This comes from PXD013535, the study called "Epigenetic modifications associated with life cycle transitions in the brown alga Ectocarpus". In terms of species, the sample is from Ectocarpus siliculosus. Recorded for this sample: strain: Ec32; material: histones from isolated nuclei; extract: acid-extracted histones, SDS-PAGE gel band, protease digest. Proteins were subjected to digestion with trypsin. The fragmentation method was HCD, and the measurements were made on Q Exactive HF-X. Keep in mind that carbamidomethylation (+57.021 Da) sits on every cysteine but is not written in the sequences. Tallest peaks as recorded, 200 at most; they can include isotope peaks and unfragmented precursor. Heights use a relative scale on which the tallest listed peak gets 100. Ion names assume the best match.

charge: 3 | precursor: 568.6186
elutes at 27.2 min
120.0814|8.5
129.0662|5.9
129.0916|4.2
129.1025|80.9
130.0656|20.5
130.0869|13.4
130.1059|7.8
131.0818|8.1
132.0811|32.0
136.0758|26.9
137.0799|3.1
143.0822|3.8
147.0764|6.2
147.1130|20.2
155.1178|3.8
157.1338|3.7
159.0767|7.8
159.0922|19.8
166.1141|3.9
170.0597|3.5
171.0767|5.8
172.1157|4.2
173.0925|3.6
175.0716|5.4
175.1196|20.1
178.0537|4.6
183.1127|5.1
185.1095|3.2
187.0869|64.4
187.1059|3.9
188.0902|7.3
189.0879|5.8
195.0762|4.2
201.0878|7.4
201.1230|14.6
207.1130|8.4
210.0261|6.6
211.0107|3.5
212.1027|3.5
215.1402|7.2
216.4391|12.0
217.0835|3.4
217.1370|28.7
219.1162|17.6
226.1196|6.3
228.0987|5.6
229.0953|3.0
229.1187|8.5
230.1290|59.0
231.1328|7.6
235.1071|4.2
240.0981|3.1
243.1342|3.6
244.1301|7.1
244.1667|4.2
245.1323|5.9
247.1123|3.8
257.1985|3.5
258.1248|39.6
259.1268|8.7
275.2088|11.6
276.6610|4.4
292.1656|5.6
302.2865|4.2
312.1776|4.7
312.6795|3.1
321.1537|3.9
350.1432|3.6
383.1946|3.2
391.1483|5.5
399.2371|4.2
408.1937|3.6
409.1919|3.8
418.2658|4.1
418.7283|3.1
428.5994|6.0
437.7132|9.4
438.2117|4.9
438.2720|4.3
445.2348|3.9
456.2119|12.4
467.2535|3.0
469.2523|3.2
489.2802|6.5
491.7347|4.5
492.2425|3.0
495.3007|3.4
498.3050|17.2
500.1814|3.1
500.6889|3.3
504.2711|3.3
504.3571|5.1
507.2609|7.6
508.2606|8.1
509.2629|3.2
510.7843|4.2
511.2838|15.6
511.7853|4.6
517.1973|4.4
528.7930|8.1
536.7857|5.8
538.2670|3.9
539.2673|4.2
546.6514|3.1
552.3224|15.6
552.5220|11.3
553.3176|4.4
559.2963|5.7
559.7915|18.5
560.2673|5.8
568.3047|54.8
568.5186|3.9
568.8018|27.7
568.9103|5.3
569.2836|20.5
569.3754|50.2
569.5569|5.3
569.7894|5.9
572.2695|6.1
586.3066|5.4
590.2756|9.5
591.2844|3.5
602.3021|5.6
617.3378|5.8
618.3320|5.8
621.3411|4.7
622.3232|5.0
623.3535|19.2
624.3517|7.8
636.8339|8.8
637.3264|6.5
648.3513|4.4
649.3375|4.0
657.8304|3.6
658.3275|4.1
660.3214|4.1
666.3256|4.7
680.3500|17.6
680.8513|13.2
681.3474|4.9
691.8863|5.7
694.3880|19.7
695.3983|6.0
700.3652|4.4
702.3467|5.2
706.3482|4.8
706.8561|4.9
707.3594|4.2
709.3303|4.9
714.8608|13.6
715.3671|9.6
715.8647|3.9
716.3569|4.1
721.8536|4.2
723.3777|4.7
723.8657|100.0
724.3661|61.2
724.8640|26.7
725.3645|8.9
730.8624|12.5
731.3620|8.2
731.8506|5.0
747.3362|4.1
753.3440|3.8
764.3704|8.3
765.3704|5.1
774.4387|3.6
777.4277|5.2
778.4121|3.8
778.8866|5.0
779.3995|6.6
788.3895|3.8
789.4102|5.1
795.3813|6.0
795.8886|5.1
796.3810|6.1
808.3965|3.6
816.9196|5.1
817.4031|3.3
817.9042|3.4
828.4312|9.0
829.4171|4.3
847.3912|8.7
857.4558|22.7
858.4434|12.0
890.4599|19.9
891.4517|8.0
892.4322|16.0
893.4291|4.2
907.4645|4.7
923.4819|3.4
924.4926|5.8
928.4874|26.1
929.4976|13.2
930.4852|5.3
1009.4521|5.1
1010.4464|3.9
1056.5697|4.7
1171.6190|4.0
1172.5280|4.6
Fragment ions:
147.1130: y1 +K
275.2088: y2 +K
438.2720: y3 +Y
495.3007: y4 +G
552.3224: y5 +G
276.6610: y5 2+
623.3535: y6 +A
312.1776: y6 2+
694.3880: y7 +A
857.4558: y8 +Y
928.4874: y9 +A
1056.5697: y10 +K
528.7930: y10 2+
1171.6190: y11 +D
586.3066: y11 2+
636.8339: y12 2+ +T
680.3500: y13 2+ +S
723.8657: y14 2+ +S
816.9196: y15 2+ +W
258.1248: b2 +AW
847.3912: b8
129.1025: y1-H2O
130.0869: y1-NH3
257.1985: y2-H2O
714.8608: y14-H2O 2+
808.3965: y15-NH3 2+
230.1290: a2
391.1483: internal SSTD
136.0758: immonium Y
159.0922: immonium W
130.1059: y1-H2O 13C
137.0799: immonium Y 13C
231.1328: a2 13C
259.1268: b2 13C
312.6795: y6 2+ 13C
624.3517: y6 13C
680.8513: y13 2+ 13C
681.3474: y13 2+ 13C2
715.3671: y14-H2O 2+ 13C
715.8647: y14-H2O 2+ 13C2
724.3661: y14 2+ 13C
724.8640: y14 2+ 13C2
725.3645: y14 2+ 13C3
929.4976: y9 13C
Rank 1: AWSSTDKAYAAGGYKK
Certainty: 0.99
Molecular formula: C77H114N20O24
Calculated mass: 1702.8315 Da
Share of listed intensity explained: 39%
Cleavages seen: 15 of 15
From protein: MRPL25 domain-containing protein (Esi_0058_0050, D7G4S4)
Residues: 155-170
Species: Ectocarpus siliculosus
Precursor neutral mass: 1702.834 Da
Residues the ladder does not order: none